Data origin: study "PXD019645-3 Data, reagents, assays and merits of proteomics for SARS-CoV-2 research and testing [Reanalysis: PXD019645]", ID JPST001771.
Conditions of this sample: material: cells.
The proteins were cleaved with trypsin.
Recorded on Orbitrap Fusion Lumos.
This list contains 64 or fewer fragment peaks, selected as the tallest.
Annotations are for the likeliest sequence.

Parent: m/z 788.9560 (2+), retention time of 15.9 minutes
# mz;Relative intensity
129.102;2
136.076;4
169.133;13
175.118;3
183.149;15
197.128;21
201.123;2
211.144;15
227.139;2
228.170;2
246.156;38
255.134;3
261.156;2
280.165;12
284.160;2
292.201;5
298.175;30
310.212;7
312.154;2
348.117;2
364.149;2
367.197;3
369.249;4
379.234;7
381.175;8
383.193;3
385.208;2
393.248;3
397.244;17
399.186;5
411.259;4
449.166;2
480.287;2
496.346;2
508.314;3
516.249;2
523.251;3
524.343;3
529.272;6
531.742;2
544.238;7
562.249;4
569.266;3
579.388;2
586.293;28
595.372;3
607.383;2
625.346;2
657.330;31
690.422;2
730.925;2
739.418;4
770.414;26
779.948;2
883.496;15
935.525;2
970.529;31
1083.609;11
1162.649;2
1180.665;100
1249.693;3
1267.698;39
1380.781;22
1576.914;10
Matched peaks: a2 169.133; y1 175.118; int PL-CO 183.149; b2 197.128; int LS 201.123; int PL 211.144; y2 246.156; int PLS-H2O 280.165; b3-H2O 292.201; int PLS 298.175; b3 310.212; a4 369.249; b4-H2O 379.234; int SPLS 385.208; b4 397.244; int LSPL 411.259; int PLSPL 508.314; int PLSLL 524.343; y5 529.272; y6-NH3 569.266; a6 579.388; y6 586.293; b6 607.383; y13-H2O++ 625.346; y7 657.330; y15++ 739.418; y8 770.414; p-H2O++ 779.948; y9 883.496; y10 970.529; y11 1083.609; y12-H2O 1162.649; y12 1180.665; y13-H2O 1249.693; y13 1267.698; y14 1380.781
Proposed sequence: VPLSPLSLLAGPADAR
Confidence in the match: 0.99
Modifications: none; Chemical formula: C71H121N19O21; Precursor error: -0.6 ppm; Explained intensity: 86%; Precursor neutral mass: 1575.897 Da